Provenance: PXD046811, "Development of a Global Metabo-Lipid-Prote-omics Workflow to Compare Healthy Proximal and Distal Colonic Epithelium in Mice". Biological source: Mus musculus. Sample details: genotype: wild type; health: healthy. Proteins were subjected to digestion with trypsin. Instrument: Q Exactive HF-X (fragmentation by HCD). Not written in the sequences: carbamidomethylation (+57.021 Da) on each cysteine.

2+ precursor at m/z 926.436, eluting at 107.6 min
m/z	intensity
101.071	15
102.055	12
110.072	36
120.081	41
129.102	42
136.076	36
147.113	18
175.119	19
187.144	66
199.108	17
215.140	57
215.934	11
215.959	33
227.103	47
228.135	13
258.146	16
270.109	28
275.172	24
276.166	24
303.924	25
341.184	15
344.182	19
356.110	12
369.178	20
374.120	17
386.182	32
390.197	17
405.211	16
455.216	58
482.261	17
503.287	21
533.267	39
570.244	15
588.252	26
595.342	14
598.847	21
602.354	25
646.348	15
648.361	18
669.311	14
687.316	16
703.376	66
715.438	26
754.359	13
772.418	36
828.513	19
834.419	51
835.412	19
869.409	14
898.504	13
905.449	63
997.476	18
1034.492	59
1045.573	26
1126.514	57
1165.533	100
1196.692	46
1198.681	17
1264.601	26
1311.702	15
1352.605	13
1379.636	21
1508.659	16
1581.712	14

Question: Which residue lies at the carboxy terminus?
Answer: R = arginine.

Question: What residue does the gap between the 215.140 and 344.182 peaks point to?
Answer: Gap of 129.042 observed, consistent with residue mass 129.043 for glutamate (E).

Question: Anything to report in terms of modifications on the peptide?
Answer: Negative.

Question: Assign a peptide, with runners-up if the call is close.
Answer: TLEEDVMEAMGIQETR
Confidence: 0.90

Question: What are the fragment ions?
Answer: 175.119: y1; 276.166: y2; 405.211: y3; 533.267: y4; 646.348: y5; 703.376: y6; 834.419: y7; 905.449: y8; 1034.492: y9; 1165.533: y10; 1264.601: y11; 1379.636: y12; 1508.659: y13; 215.140: b2; 344.182: b3; 588.252: b5; 687.316: b6; 455.216: b4-H2O; 570.244: b5-H2O; 669.311: b6-H2O; 187.144: a2; 356.110: int(EED-H2O); 374.120: int(EED); 101.071: Imm-Q; 102.055: Imm-E

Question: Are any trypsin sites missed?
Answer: Count: 0.